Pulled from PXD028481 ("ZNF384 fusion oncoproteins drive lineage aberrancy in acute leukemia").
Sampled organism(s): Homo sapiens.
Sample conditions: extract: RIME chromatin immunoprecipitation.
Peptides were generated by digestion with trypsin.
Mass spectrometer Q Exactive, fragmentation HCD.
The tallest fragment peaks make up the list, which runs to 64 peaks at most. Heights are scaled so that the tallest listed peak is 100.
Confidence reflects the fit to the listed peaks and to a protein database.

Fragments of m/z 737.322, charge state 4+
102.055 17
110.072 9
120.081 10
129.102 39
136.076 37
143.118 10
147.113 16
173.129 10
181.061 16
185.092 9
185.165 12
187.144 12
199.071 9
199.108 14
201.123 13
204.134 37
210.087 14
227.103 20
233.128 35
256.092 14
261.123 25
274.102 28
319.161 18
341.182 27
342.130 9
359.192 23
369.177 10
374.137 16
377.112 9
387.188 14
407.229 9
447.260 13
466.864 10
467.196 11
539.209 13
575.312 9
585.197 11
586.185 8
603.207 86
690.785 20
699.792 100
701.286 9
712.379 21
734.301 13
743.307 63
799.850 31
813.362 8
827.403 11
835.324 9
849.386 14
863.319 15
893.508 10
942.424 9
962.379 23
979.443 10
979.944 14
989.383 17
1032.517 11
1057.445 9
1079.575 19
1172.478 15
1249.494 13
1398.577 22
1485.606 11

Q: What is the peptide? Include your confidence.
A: ESGLPEM[Oxidation]NDPYVLSPEDDDDHQKDGK
Certainty: confident, 98%
Other candidates: none

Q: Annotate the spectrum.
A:
y12^2+ 699.792
int. PEM[Oxidation]ND 603.207
y13^2+ 743.307
y1-H2O 129.102
imm(Y) 136.076
y2 204.134
int. PY-CO 233.128
y14^2+ 799.850
b3 274.102
int. PY 261.123
a4 359.192
y12 1398.577
y6 712.379
int. PE 227.103
y12-H2O^2+ 690.785
y3 319.161
a1 102.055
b9 989.383
y1 147.113
int. PEM[Oxidation] 374.137
y10 1172.478
b3-H2O 256.092
b4 387.188
y17^2+ isotope 979.944
y15^2+ 849.386
int. PE-CO 199.108
y13-H2O^2+ 734.301
y4 447.260
b11 1249.494
int. LS 201.123
y7 827.403
y12^3+ isotope 467.196
y13 1485.606
y17^2+ 979.443
int. LS-CO 173.129
b4-H2O 369.177
y12^3+ 466.864
y5 575.312
int. SP 185.092
y9 1057.445
y8 942.424
int. M[Oxidation]ND 377.112
b2-H2O 199.071
imm(H) 110.072
int. PED 342.130